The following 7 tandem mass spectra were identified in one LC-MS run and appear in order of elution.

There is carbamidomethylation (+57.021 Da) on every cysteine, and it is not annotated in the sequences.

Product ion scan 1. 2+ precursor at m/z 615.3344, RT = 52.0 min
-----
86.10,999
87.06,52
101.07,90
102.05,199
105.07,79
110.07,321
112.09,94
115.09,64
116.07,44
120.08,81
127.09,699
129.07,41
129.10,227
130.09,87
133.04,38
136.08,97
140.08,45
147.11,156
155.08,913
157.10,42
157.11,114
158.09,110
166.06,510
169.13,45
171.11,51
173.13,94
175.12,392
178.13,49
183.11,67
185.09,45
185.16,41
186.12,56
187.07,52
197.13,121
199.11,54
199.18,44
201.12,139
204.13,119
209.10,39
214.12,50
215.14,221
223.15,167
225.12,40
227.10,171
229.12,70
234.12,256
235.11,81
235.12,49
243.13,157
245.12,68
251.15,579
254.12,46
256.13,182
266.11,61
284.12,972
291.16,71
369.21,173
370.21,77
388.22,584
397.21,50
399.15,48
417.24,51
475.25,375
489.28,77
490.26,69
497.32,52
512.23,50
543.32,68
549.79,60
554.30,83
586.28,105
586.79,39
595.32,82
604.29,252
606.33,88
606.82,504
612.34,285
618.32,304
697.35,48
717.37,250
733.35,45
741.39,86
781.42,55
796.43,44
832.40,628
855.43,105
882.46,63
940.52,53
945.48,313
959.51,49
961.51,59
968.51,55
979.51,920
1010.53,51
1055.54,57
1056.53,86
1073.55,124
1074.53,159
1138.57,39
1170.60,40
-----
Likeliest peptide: RNLLDENLSR
How sure: firm
Also possible: nothing close
Peak labels: [(86.10, "imm. L/I"), (87.06, "imm. N"), (102.05, "imm. E"), (112.09, "imm. R-NH3"), (157.11, "y(1)-H2O"), (158.09, "y(1)-NH3"), (175.12, "y(1)"), (245.12, "y(2)-NH3"), (254.12, "b(2)-NH3"), (489.28, "y(4)"), (497.32, "b(4)"), (595.32, "b(5)-NH3"), (606.33, "p-H2O++"), (606.82, "p-NH3++"), (612.34, "b(5)"), (618.32, "y(5)"), (733.35, "y(6)"), (741.39, "b(6)"), (855.43, "b(7)"), (940.52, "a(8)"), (959.51, "y(8)"), (968.51, "b(8)"), (1055.54, "b(9)"), (1056.53, "y(9)-NH3"), (1073.55, "y(9)")]
Apparently also in the isolation window: GPEIDIESPSGK (2+), giving y(1) 147.11, b(2) 155.08, y(2) 204.13, b(3) 284.12, y(3) 291.16, y(4) 388.22, b(4) 397.21, y(5) 475.25, b(5) 512.23, y(6) 604.29, y(7) 717.37, y(8) 832.40, y(9) 945.48, y(10) 1074.53

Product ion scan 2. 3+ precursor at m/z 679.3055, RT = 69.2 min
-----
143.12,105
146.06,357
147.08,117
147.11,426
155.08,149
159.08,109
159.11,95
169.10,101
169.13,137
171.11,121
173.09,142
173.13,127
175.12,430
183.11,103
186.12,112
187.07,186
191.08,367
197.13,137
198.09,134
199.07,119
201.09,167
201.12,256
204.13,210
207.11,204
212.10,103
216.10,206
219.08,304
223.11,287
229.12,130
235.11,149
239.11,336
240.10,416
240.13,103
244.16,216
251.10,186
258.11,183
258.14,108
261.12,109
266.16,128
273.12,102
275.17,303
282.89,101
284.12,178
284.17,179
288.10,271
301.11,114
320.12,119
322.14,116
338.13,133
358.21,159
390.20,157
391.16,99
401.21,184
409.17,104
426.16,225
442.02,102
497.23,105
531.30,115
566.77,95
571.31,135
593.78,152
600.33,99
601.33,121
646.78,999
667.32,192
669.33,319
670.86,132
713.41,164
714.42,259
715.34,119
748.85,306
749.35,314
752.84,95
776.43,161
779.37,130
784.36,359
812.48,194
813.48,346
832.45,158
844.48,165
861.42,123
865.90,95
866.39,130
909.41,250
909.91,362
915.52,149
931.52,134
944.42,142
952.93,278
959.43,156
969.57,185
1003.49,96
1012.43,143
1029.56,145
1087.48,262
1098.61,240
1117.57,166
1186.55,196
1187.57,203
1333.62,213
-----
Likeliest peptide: MSSYAYFVQTCREEHK
How sure: firm
Also possible: nothing close
Peak labels: [(147.11, "y(1)"), (191.08, "a(2)"), (207.11, "y(3)++"), (219.08, "b(2)"), (266.16, "y(2)-H2O"), (284.17, "y(2)"), (288.10, "b(3)-H2O"), (320.12, "internal SSY-H2O"), (322.14, "internal SYA"), (338.13, "internal SSY"), (409.17, "internal SSYA"), (593.78, "y(9)++"), (667.32, "y(10)++"), (748.85, "y(11)++"), (749.35, "y(11)++ iso1"), (784.36, "y(12)++"), (865.90, "y(13)++"), (866.39, "y(13)++ iso1"), (909.41, "y(14)++"), (909.91, "y(14)++ iso1"), (952.93, "y(15)++"), (959.43, "y(7)"), (1087.48, "y(8)"), (1186.55, "y(9)"), (1333.62, "y(10)")]
Apparently also in the isolation window: EQEGVVLLENPK (2+), giving y(2) 244.16, b(2) 258.11, y(3) 358.21, y(5) 600.33, y(6) 713.41, y(7) 812.48

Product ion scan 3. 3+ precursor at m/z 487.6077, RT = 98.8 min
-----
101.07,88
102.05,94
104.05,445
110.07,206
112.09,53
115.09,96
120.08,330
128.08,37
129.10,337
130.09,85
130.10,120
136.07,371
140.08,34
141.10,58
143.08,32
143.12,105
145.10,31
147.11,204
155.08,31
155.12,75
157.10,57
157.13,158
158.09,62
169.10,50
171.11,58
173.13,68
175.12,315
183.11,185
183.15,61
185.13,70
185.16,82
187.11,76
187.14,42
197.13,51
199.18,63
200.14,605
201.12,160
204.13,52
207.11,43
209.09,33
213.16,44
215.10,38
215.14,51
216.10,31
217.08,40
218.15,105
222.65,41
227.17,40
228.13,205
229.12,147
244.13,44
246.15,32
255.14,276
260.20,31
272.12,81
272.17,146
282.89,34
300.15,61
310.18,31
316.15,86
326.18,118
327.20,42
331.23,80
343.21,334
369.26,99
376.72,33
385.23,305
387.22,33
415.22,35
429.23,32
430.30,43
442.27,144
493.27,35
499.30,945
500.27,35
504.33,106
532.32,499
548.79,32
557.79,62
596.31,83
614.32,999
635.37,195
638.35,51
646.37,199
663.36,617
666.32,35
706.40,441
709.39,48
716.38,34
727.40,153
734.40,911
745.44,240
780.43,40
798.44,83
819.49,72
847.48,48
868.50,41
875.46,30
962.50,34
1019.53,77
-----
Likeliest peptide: RVLYMAIDGVAPR
How sure: firm
Also possible: nothing close
Peak labels: [(104.05, "imm. M"), (112.09, "imm. R-NH3"), (120.08, "b(2)-NH3++"), (129.10, "internal GV-CO"), (136.07, "imm. Y"), (141.10, "internal AP-CO"), (143.12, "internal VA-CO"), (157.10, "internal GV"), (157.13, "internal AI-CO"), (158.09, "y(1)-NH3"), (169.10, "internal AP"), (171.11, "internal VA"), (175.12, "y(1)"), (185.13, "internal AI"), (185.16, "internal VL-CO"), (201.12, "internal ID-CO"), (213.16, "internal VL"), (229.12, "internal ID"), (255.14, "y(2)-NH3"), (272.12, "internal DGV"), (272.17, "y(2)"), (300.15, "internal AID"), (326.18, "y(3)-NH3"), (343.21, "y(3)"), (369.26, "b(3)"), (442.27, "y(4)"), (499.30, "y(5)"), (504.33, "a(4)"), (532.32, "b(4)"), (596.31, "y(6)-H2O"), (614.32, "y(6)"), (635.37, "a(5)"), (663.36, "b(5)"), (706.40, "a(6)"), (709.39, "y(7)-H2O"), (716.38, "b(6)-H2O"), (727.40, "y(7)"), (734.40, "b(6)"), (780.43, "y(8)-H2O"), (798.44, "y(8)"), (819.49, "a(7)"), (847.48, "b(7)"), (962.50, "b(8)"), (1019.53, "b(9)")]
Apparently also in the isolation window: NLVTDVLAK (2+), giving y(1) 147.11, y(2) 218.15, b(2) 228.13, b(3) 327.20, y(3) 331.23, y(4) 430.30, y(6) 646.37, y(7) 745.44

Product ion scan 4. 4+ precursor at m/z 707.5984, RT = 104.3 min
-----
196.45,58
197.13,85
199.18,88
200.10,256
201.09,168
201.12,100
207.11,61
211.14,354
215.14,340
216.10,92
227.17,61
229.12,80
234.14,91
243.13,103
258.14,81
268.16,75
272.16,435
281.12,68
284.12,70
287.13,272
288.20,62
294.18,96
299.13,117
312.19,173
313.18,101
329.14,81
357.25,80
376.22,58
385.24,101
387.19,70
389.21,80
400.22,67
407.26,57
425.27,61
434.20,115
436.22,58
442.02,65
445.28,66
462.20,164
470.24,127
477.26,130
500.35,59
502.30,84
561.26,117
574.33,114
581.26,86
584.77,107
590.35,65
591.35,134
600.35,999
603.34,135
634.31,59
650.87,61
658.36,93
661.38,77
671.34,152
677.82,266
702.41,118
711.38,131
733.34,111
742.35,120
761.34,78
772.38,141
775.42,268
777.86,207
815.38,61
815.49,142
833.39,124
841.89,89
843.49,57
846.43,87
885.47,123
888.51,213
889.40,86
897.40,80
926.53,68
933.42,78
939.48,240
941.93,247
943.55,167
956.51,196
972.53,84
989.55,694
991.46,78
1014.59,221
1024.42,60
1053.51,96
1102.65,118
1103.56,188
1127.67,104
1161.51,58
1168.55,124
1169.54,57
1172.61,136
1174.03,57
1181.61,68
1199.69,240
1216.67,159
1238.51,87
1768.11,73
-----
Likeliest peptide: TGLIPSNYVAEQAESVDNPMHEAAKR
How sure: firm
Also possible: nothing close
Peak labels: [(272.16, "b(3)"), (281.12, "internal PSN-H2O"), (299.13, "internal PSN"), (329.14, "internal AEQ"), (357.25, "a(4)"), (385.24, "b(4)"), (400.22, "internal EAAK"), (445.28, "y(4)"), (462.20, "internal PSNY"), (470.24, "y(8)++"), (561.26, "internal PSNYV"), (574.33, "y(5)"), (584.77, "y(10)++"), (634.31, "y(11)++"), (677.82, "y(12)++"), (711.38, "y(6)"), (733.34, "y(13)-H2O++"), (742.35, "y(13)++"), (777.86, "y(14)++"), (833.39, "y(15)-NH3++"), (841.89, "y(15)++"), (846.43, "b(8)"), (897.40, "y(16)-H2O++"), (933.42, "y(17)-NH3++"), (939.48, "y(8)"), (941.93, "y(17)++"), (991.46, "y(18)++"), (1053.51, "y(9)"), (1168.55, "y(10)")]

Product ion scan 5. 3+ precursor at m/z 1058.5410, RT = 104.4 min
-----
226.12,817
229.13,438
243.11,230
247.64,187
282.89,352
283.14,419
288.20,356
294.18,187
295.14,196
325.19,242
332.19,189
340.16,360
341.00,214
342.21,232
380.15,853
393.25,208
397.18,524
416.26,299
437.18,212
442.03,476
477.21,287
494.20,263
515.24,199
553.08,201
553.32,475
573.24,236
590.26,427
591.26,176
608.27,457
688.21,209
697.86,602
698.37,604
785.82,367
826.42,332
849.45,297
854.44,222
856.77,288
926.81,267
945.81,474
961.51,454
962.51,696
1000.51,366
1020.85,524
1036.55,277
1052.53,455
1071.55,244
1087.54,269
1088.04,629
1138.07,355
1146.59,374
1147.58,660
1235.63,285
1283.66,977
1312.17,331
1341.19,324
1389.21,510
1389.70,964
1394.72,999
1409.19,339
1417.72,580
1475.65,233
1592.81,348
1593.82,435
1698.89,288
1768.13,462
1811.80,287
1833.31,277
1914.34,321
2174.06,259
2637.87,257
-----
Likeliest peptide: GGPQGPGGPPVVAGGPGGAGGPTPFNQNQLHQLR
How sure: good
Also possible: nothing close
Peak labels: [(243.11, "internal GGAG"), (283.14, "internal GPQ"), (288.20, "y(2)"), (294.18, "internal PPV"), (340.16, "b(4)"), (380.15, "b(5)-NH3"), (393.25, "internal PPVV"), (397.18, "b(5)"), (416.26, "y(3)"), (477.21, "b(6)-NH3"), (553.32, "y(4)"), (590.26, "b(8)-H2O"), (608.27, "b(8)"), (697.86, "y(11)++"), (698.37, "y(11)++ iso1"), (1000.51, "b(12)"), (1052.53, "p-H2O+++"), (1071.55, "b(13)"), (1087.54, "y(22)++"), (1088.04, "y(22)++ iso1"), (1283.66, "y(26)++"), (1312.17, "y(27)++"), (1389.21, "y(29)++"), (1389.70, "y(29)++ iso1"), (1394.72, "y(11)"), (1409.19, "y(30)-NH3++"), (1417.72, "y(30)++"), (1592.81, "y(13)"), (1593.82, "y(13) iso1"), (2174.06, "y(22)")]

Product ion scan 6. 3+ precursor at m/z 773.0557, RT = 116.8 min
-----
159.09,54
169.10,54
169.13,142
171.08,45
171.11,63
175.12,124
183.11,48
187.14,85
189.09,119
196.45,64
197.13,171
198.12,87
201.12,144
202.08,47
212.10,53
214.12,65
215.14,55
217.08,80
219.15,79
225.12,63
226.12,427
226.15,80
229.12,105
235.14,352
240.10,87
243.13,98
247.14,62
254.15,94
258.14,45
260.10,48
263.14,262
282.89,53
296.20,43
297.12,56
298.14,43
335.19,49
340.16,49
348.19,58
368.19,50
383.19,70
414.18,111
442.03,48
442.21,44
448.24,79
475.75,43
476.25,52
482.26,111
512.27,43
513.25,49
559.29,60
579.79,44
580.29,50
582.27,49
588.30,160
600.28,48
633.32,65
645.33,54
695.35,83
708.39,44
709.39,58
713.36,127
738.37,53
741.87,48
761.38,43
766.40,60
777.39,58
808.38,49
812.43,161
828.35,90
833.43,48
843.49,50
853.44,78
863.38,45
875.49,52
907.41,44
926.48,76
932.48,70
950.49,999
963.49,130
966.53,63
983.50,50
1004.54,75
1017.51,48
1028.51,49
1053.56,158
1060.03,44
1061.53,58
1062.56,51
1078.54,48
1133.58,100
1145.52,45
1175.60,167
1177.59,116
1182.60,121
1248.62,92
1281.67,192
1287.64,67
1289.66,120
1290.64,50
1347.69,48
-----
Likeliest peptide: SEPGVCVSLVNPQPSNGLFSTK
How sure: good
Also possible: nothing close
Peak labels: [(159.09, "y(3)-H2O++"), (189.09, "a(2)"), (217.08, "b(2)"), (254.15, "internal PGV"), (335.19, "y(3)"), (340.16, "internal NPQ"), (348.19, "internal LFS"), (383.19, "internal EPGV"), (414.18, "internal PGVC"), (475.75, "y(9)++"), (476.25, "y(9)++ iso1"), (482.26, "y(4)"), (513.25, "internal PGVCV"), (579.79, "y(11)-NH3++"), (580.29, "y(11)-NH3++ iso1"), (588.30, "y(11)++"), (600.28, "internal PGVCVS"), (645.33, "y(12)++"), (766.40, "y(7)"), (853.44, "y(8)"), (932.48, "y(9)-H2O"), (950.49, "y(9)"), (1028.51, "b(10)"), (1061.53, "y(10)-NH3"), (1078.54, "y(10)"), (1175.60, "y(11)"), (1289.66, "y(12)")]
Apparently also in the isolation window: YVVESTGVFLSVDK (2+), giving b(2) 263.14, y(4) 448.24, y(6) 708.39, b(11) 1182.60, b(12) 1281.67

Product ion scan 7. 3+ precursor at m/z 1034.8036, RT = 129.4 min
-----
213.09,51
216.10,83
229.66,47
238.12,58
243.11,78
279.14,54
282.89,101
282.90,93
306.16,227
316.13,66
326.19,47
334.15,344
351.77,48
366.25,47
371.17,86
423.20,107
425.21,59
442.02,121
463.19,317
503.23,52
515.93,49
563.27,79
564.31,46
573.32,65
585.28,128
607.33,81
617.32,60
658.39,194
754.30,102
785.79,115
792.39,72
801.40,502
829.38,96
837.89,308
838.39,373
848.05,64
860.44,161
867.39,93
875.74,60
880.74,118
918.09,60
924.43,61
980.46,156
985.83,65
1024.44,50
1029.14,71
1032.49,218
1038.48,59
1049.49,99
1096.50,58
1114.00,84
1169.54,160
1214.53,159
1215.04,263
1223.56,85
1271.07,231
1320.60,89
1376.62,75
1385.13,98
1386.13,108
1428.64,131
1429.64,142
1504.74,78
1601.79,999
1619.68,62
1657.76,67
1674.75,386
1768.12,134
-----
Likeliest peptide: FWEVISDEHGIDPSGTYHGDSDLQLER
How sure: good
Also possible: nothing close
Peak labels: [(306.16, "a(2)"), (334.15, "b(2)"), (423.20, "internal HGID"), (463.19, "b(3)"), (585.28, "y(10)++"), (658.39, "y(5)"), (837.89, "y(15)++"), (838.39, "y(15)++ iso1"), (860.44, "y(7)"), (880.74, "y(24)+++"), (980.46, "y(18)++"), (1032.49, "y(9)"), (1169.54, "y(10)"), (1214.53, "y(22)++"), (1215.04, "y(22)++ iso1"), (1271.07, "y(23)++"), (1320.60, "y(24)++"), (1376.62, "y(25)-NH3++"), (1385.13, "y(25)++"), (1428.64, "b(12)"), (1429.64, "b(12) iso1"), (1674.75, "y(15)")]

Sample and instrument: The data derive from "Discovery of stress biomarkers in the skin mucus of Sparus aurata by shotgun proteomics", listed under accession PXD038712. Source organism: Sparus aurata. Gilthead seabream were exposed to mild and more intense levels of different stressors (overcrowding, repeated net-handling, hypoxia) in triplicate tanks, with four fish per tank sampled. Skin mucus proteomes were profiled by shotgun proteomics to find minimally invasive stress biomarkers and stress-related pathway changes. The sample: material: skin mucus; treatment: hypoxia. Digest: trypsin. Instrument: Q Exactive.